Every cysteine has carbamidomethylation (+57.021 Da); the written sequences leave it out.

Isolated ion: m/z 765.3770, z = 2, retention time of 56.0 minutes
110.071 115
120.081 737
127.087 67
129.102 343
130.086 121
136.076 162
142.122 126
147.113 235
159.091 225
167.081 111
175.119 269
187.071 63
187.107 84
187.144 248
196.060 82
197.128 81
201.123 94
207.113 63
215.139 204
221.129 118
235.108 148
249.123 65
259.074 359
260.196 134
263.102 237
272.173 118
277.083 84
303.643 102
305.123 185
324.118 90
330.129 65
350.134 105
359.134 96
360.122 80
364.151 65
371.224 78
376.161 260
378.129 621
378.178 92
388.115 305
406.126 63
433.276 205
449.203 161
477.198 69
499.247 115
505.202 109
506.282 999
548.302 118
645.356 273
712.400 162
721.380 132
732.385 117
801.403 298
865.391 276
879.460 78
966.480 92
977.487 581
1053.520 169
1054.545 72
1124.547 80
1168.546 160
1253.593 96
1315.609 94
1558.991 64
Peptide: LTFDSSFSPN(+0.98)TGKK
Confidence: 99%
Error: -1.0 ppm; Matched intensity: 31%; Backbone bonds with an ion: 10 of 13; Order not fixed by the main ion series: L1-T2, T11-K13
Peak assignments: 147.113 [y1 +K] | 433.276 [y4 +TGK] | 548.302 [y5 +N(+0.98)] | 645.356 [y6 +P] | 732.385 [y7 +S] | 879.460 [y8 +F] | 966.480 [y9 +S] | 1053.520 [y10 +S] | 1168.546 [y11 +D] | 1315.609 [y12 +F] | 215.139 [b2 +LT] | 129.102 [y1-H2O] | 130.086 [y1-NH3] | 197.128 [b2-H2O] | 187.144 [a2] | 350.134 [FDS internal] | 364.151 [TFD internal] | 499.247 [PN(+0.98)TGK internal] | 120.081 [imm(F)]

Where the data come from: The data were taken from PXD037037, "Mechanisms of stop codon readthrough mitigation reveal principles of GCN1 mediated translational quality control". The study covers Caenorhabditis elegans and Homo sapiens. enzyme=trypsin. Instrument and fragmentation method: Q Exactive HF, HCD.